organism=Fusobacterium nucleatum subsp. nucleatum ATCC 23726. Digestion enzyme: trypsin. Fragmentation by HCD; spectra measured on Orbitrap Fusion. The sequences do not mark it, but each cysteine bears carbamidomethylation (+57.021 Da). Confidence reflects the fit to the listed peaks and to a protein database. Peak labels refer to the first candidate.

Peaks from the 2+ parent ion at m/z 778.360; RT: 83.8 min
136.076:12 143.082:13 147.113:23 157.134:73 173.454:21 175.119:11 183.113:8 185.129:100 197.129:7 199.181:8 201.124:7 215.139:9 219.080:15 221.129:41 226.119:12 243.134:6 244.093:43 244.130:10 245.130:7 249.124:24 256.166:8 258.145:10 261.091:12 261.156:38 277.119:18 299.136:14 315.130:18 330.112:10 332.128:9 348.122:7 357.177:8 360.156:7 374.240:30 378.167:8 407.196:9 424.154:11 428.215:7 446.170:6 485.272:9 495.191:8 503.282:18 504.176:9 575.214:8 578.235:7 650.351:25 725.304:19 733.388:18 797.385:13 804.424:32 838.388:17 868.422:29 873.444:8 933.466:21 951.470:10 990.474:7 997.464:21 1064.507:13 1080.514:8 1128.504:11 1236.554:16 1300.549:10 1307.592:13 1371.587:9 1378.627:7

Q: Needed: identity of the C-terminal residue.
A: Lysine, K.

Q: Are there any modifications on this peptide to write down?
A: Yes. Present: oxidation on M9.

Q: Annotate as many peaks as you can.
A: b2 (185.129) | a2 (157.134) | internal-AGD (244.093) | y2 (261.156) | y7-CH4SO (804.424) | y3 (374.240) | y7 (868.422) | y5 (650.351) | internal-FE-CO (249.124) | y1 (147.113) | y8-CH4SO (933.466) | y8 (997.464) | internal-FE (277.119) | internal-AAGD (315.130) | y4 (503.282) | y6-CH4SO (733.388) | y11-CH4SO (1236.554) | internal-AM(+15.99) (219.080) | y12-CH4SO (1307.592) | y6 (797.385) | y9-CH4SO (1064.507) | internal-AA (143.082) | internal-ME (261.091) | y9 (1128.504) | internal-M(+15.99)FE (424.154) | y2-NH3 (244.130) | y11 (1300.549) | internal-EAM(+15.99)-H2O (330.112) | internal-EL-CO (215.139) | y4-H2O (485.272) | internal-MEA (332.128) | y12 (1371.587) | internal-EAM(+15.99)F (495.191) | b3 (256.166) | internal-ELN (357.177) | b5 (428.215) | internal-EAM(+15.99) (348.122) | y13-CH4SO (1378.627) | internal-EL (243.134)

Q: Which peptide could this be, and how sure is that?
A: IAAGDMEAM(+15.99)FELNK (very high)

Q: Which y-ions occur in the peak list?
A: y1, y2, y3, y4, y5, y6, y7, y8, y9, y11 and y12.

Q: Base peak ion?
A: You are looking at b2 at m/z 185.129, which corresponds to the first 2 residues (IA), charge 1+.